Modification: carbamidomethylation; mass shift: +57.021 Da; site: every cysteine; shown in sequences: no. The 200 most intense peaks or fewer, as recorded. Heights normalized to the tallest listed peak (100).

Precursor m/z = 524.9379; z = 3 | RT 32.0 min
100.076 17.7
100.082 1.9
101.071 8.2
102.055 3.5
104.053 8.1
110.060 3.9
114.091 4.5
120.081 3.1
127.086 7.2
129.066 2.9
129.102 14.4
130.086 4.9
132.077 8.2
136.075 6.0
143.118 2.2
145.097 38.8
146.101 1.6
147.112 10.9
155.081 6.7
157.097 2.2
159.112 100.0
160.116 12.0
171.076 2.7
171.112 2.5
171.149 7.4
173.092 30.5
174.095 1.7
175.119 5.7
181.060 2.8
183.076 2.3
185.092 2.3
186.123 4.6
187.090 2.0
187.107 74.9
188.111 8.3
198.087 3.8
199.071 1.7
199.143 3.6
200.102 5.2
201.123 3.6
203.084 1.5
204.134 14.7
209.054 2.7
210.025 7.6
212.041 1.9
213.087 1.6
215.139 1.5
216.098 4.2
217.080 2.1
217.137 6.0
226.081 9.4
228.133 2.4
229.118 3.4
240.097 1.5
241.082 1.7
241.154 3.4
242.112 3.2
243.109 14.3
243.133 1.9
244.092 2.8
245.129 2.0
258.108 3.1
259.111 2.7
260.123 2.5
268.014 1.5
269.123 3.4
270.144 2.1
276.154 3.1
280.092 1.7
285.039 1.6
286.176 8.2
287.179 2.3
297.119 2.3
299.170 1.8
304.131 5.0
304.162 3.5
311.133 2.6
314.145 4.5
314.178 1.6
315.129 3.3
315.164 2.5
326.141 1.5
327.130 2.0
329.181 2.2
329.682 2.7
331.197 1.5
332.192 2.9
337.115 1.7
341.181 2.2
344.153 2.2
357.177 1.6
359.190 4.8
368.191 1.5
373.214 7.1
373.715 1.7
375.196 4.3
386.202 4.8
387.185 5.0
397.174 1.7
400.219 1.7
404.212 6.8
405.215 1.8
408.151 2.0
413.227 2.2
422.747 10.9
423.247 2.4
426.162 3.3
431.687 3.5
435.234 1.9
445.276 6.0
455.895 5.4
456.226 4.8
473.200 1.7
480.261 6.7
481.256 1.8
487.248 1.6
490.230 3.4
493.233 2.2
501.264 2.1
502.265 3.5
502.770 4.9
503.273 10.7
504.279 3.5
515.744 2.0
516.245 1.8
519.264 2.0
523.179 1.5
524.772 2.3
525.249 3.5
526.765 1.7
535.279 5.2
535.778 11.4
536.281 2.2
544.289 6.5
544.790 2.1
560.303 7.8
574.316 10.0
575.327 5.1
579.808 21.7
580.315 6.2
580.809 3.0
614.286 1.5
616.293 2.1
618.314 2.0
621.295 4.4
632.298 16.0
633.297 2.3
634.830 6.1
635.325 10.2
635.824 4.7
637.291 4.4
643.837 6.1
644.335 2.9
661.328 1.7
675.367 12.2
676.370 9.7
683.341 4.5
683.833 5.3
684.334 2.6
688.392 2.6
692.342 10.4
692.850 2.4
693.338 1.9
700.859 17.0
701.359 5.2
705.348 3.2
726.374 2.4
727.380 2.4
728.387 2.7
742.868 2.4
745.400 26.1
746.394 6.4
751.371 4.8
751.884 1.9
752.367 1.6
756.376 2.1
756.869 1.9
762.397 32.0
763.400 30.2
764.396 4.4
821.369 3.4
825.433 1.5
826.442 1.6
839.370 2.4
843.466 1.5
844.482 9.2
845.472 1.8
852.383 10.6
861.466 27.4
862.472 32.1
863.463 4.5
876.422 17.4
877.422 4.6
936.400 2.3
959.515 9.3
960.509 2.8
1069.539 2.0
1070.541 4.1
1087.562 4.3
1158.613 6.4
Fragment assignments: 187.107 y2-NH3 | 145.097 a2 | 173.092 b2 | 579.808 y11 2+ | 700.859 y13 2+ | 204.134 y2 | 129.102 y1-H2O | 535.778 y10-NH3 2+ | 422.747 y8 2+ | 147.112 y1 | 692.342 y13-NH3 2+ | 635.325 y12-NH3 2+ | 959.515 y9 | 844.482 y8 | 188.111 y2-NH3 isotope | 101.071 imm Q | 560.303 y5 | 373.214 y7 2+ | 155.081 b2-H2O | 480.261 y9 2+ | 544.289 y10 2+ | 1158.613 y11 | 634.830 y12-H2O 2+ | 643.837 y12 2+ | 445.276 y4 | 701.359 y13 2+ isotope | 130.086 y1-NH3 | 635.824 y12-NH3 2+ isotope | 186.123 y2-H2O | 314.145 internal NQA | 1087.562 y10 | 1070.541 y10-NH3 | 269.123 b3-H2O | 315.129 internal AQD | 332.192 y3 | 644.335 y12 2+ isotope | 728.387 y7-NH3 | 688.392 y6 | 315.164 y3-NH3 | 742.868 y14-NH3 2+ | 692.850 y13-NH3 2+ isotope | 423.247 y8 2+ isotope | 344.153 internal TNQ | 536.281 y10-NH3 2+ isotope | 544.790 y10 2+ isotope | 519.264 precursor-NH3 3+ | 299.170 internal LQG | 400.219 internal DVGK | 174.095 b2 isotope | 373.715 y7 2+ isotope | 146.101 a2 isotope | 357.177 internal DLQ | 614.286 b6
Candidates: {"ATNQAQDVGKDLQGK": "99%"}
Modifications: none
Molecular formula: C64H109N21O25
Calculated monoisotopic mass: 1571.7903 Da
Precursor error: +1.0 ppm
Share of listed intensity explained: 36%
Cleavages seen: 13 of 14
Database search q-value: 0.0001
Protein match: Uncharacterized protein (AXG93_638s1160, A0A176W525)
Protein positions: 160-174
Protein's organism: Marchantia polymorpha
Precursor neutral mass: 1571.792 Da
Order not fixed by the main ion series: A1-T2

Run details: Taxonomy: Marchantia polymorpha. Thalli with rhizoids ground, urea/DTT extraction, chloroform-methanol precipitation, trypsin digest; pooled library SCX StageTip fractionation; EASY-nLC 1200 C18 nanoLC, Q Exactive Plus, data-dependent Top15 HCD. Protein digestion was performed with trypsin. Which instrument and fragmentation? Q Exactive Plus and HCD.